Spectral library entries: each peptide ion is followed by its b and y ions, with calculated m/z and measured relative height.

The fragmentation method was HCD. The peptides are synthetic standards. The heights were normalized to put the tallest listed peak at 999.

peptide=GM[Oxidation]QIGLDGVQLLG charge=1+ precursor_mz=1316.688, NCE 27
1128.572, 999 "b11" | 887.429, 959 "b9" | 1241.656, 839 "b12" |
1015.488, 559 "b10" | 446.207, 370 "b4" | 731.339, 360 "b7" |
616.312, 340 "b6" | 333.123, 300 "b3" | 871.488, 280 "y9" |
430.266, 150 "y4" | 984.572, 150 "y10" | 503.228, 140 "b5" |
788.361, 140 "b8" | 1112.631, 110 "y11" | 701.383, 100 "y7" |
814.467, 90 "y8" | 205.064, 60 "b2" | 189.123, 20 "y2" |
586.356, 20 "y6"

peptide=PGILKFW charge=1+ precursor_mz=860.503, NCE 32
268.166, 999 "b3" | 381.250, 480 "b4" | 509.345, 320 "b5" |
155.081, 300 "b2" | 656.413, 280 "b6" | 480.261, 240 "y3" |
352.166, 90 "y2" | 593.345, 80 "y4"

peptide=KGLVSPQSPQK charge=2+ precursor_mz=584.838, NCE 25
771.400, 999 "y7" | 1040.573, 889 "y10" | 684.367, 729 "y6" |
398.276, 679 "b4" | 372.224, 460 "y3" | 870.468, 390 "y8" |
797.452, 380 "b8" | 485.308, 360 "b5" | 299.208, 260 "b3" |
147.113, 230 "y1" | 1022.563, 220 "b10" | 459.256, 170 "y4" |
710.420, 160 "b7" | 983.552, 160 "y9" | 186.124, 120 "b2" |
275.171, 50 "y2" | 511.785, 40 "b10 2+" | 894.504, 30 "b9" |
399.229, 20 "b8 2+" | 447.756, 20 "b9 2+" | 492.280, 20 "y9 2+" |
520.790, 20 "y10 2+" | 587.315, 20 "y5" | 342.687, 10 "y6 2+" |
355.713, 10 "b7 2+" | 435.738, 10 "y8 2+" | 582.361, 10 "b6"

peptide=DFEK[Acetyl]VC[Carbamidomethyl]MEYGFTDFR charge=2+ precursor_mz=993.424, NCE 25
1325.529, 999 "y10" | 562.251, 450 "b4" | 1424.597, 440 "y11" |
742.352, 350 "y6" | 905.415, 300 "y7" | 1165.498, 250 "y9" |
1034.458, 230 "y8" | 661.319, 210 "b5" | 322.187, 160 "y2" |
538.262, 160 "y4" | 797.855, 110 "y12 2+" | 1081.433, 90 "b8" |
392.145, 70 "b3" | 437.214, 70 "y3" | 175.119, 40 "y1" |
821.350, 40 "b6" | 263.103, 30 "b2" | 685.330, 30 "y5" |
952.390, 30 "b7" | 1594.703, 30 "y12" | 663.268, 20 "y10 2+"

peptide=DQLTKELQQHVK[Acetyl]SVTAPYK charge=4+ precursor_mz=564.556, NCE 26
671.377, 999 "y17 3+" | 633.683, 430 "y16 3+" | 244.093, 320 "b2" |
579.314, 240 "y5" | 407.229, 210 "y3" | 600.000, 110 "y15 3+" |
714.386, 100 "y12 2+" | 478.266, 90 "y4" | 789.418, 90 "b13 2+" |
835.449, 90 "y14 2+" | 147.113, 80 "y1" | 765.414, 70 "y7" |
770.928, 70 "y13 2+" | 745.902, 60 "b12 2+" | 586.320, 50 "b5" |
593.320, 50 "b15 3+" | 935.520, 50 "y8" | 650.356, 30 "y11 2+" |
715.362, 30 "b6" | 899.497, 30 "y15 2+" | 290.160, 20 "y5 2+" |
357.177, 20 "b3" | 414.727, 20 "b7 2+" | 497.604, 20 "b12 3+" |
517.798, 20 "y9 2+" | 358.185, 10 "b6 2+"

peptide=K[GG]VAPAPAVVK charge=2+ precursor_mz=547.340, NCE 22
752.466, 999 "y8" | 681.429, 729 "y7" | 413.251, 480 "b3" |
342.214, 450 "b2" | 246.181, 70 "y2" | 848.499, 60 "b8" |
851.535, 60 "y9" | 947.567, 60 "b9" | 424.753, 40 "b8 2+" |
513.340, 40 "y5" | 147.113, 30 "y1" | 581.341, 30 "b5" |
749.430, 30 "b7"

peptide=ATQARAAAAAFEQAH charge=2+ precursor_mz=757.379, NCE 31
156.077, 999 "y1" | 1358.681, 480 "b14" | 227.114, 380 "y2" |
1159.585, 310 "b12" | 883.474, 300 "b10" | 1287.644, 230 "b13" |
1030.543, 180 "b11" | 355.172, 120 "y3" | 812.437, 120 "b9" |
442.241, 100 "b10 2+" | 484.215, 90 "y4" | 515.775, 90 "b11 2+" |
631.283, 90 "y5" | 580.296, 70 "b12 2+" | 741.400, 70 "b8" |
670.363, 50 "b7" | 671.337, 50 "y13 2+" | 679.844, 50 "b14 2+" |
702.321, 50 "y6" | 844.395, 50 "y8" | 406.722, 40 "b9 2+" |
528.289, 40 "b5" | 644.326, 40 "b13 2+" | 773.358, 40 "y7" |
986.469, 30 "y10" | 599.326, 20 "b6" | 607.307, 20 "y12 2+" |
721.860, 20 "y14 2+" | 915.432, 20 "y9"

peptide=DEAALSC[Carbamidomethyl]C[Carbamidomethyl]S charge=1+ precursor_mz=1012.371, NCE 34
316.114, 999 "b3" | 387.151, 779 "b4" | 266.081, 629 "y2" |
426.111, 360 "y3" | 245.077, 320 "b2" | 500.235, 150 "b5" |
513.143, 120 "y4" | 587.267, 60 "b6" | 626.227, 50 "y5" |
697.264, 20 "y6"

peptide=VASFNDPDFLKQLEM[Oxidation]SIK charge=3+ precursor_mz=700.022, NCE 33
732.892, 999 "y12 2+" | 171.113, 569 "b2" | 847.427, 370 "y14 2+" |
964.477, 280 "y16 2+" | 864.450, 190 "y7" | 790.405, 160 "y13 2+" |
258.145, 150 "b3" | 992.544, 150 "y8" | 147.113, 140 "y1" |
736.391, 120 "y6" | 920.961, 120 "y15 2+" | 999.996, 120 "y17 2+" |
494.264, 110 "y4" | 623.307, 110 "y5" | 347.229, 100 "y3" |
626.852, 100 "y10 2+" | 1464.777, 100 "y12" | 260.197, 80 "y2" |
1105.629, 60 "y9" | 496.776, 40 "y8 2+" | 684.366, 40 "y11 2+" |
1252.697, 40 "y10" | 553.318, 20 "y9 2+" | 1367.724, 20 "y11" |
1579.804, 10 "y13"

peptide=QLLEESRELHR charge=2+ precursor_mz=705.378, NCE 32
175.119, 999 "y1" | 1235.638, 444 "b10" | 242.150, 222 "b2" |
399.222, 222 "y6 2+" | 425.262, 222 "y3" | 463.744, 222 "y7 2+" |
985.495, 111 "b8"

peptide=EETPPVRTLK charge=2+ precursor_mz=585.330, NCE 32
810.520, 999 "y7" | 405.763, 989 "y7 2+" | 713.467, 480 "y6" |
456.287, 300 "y8 2+" | 259.092, 280 "b2" | 147.113, 170 "y1" |
911.567, 170 "y8" | 357.237, 90 "y6 2+" | 1023.547, 70 "b9" |
360.140, 60 "b3" | 517.346, 60 "y4" | 616.414, 40 "y5" |
260.197, 20 "y2" | 520.809, 20 "y9 2+" | 361.245, 10 "y3"

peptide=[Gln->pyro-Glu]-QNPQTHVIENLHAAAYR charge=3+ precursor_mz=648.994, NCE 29
551.294, 999 "y5" | 688.353, 589 "y6" | 344.680, 569 "y6 2+" |
697.370, 480 "y12 2+" | 480.257, 390 "y4" | 579.307, 300 "y10 2+" |
628.841, 300 "y11 2+" | 747.894, 300 "y13 2+" | 1257.622, 270 "b11" |
1144.538, 220 "b10" | 788.369, 190 "b7" | 458.243, 140 "y8 2+" |
522.765, 130 "y9 2+" | 733.363, 130 "b13 2+" | 901.453, 130 "b8" |
1030.495, 130 "b9" | 175.119, 110 "y1" | 409.219, 100 "y3" |
1157.606, 100 "y10" | 401.222, 90 "y7 2+" | 915.480, 80 "y8" |
1044.522, 80 "y9" | 338.182, 70 "y2" | 451.194, 70 "b4" |
801.437, 70 "y7" | 226.082, 60 "b2" | 323.135, 60 "b3" |
768.881, 60 "b14 2+" | 804.400, 60 "b15 2+" | 860.450, 40 "y15 2+" |
515.751, 30 "b9 2+" | 572.773, 30 "b10 2+" | 811.924, 30 "y14 2+" |
1256.675, 30 "y11" | 885.932, 20 "b16 2+"

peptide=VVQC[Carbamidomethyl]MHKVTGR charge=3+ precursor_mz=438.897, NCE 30
608.308, 999 "y10 2+" | 558.774, 674 "y9 2+" | 494.744, 511 "y8 2+" |
560.352, 488 "y5" | 432.257, 465 "y4" | 697.410, 372 "y6" |
333.188, 302 "y3" | 349.209, 256 "y6 2+" | 828.451, 256 "y7" |
199.144, 232 "b2" | 175.119, 209 "y1" | 988.482, 209 "y8" |
414.729, 116 "y7 2+" | 232.140, 93 "y2" | 280.679, 46 "y5 2+"